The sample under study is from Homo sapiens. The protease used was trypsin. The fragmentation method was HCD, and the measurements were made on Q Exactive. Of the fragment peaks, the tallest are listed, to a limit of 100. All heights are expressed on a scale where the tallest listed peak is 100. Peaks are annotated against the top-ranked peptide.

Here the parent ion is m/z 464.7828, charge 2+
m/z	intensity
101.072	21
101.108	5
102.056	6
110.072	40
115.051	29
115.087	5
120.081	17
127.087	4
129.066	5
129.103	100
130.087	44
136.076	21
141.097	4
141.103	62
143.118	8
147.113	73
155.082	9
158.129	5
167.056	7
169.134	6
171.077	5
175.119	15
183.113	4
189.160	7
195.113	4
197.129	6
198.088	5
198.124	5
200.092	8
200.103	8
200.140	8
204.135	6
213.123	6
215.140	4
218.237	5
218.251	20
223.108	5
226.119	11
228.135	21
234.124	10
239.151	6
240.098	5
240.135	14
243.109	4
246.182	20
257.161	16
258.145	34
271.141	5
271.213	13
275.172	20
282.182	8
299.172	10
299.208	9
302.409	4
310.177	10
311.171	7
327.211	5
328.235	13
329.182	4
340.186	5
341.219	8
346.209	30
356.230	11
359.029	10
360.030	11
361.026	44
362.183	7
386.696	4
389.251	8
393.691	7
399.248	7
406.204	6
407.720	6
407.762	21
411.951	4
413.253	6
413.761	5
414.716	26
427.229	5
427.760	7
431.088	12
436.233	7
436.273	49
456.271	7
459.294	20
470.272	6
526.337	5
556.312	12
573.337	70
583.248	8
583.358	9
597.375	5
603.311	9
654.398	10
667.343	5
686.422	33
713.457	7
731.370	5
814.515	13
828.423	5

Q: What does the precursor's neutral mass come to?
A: (m/z − 1.00728) × 2 = 927.551 Da.

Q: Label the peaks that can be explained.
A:
y1 +K	147.11
y2 +Q	275.17
y3 +A	346.21
y4 +L	459.29
y5 +N	573.34
y6 +L	686.42
b2 +K(gg)L	356.23
b3 +N	470.27
b4 +L	583.36
b5 +A	654.40
y1-H2O	129.10
y1-NH3	130.09
y2-H2O	257.16
y2-NH3	258.15
y3-NH3	329.18
y5-NH3	556.31
a2	328.24
parent-NH3 2+	456.27
int(NLA)	299.17
int(LNL)	341.22
int(NLAQ)	427.23
Imm-Q	101.07
Imm-K	101.11

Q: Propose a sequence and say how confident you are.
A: K(gg)LNLAQK [0.99]

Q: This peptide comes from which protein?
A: NEDD8 ultimate buster 1 (NUB1, Q9Y5A7), residues 306 to 312.

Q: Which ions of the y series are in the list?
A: y1, y2, y3, y4, y5 and y6.

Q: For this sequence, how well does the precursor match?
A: Computed m/z 464.7824, giving +0.9 ppm error.

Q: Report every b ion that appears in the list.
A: b2, b3, b4 and b5.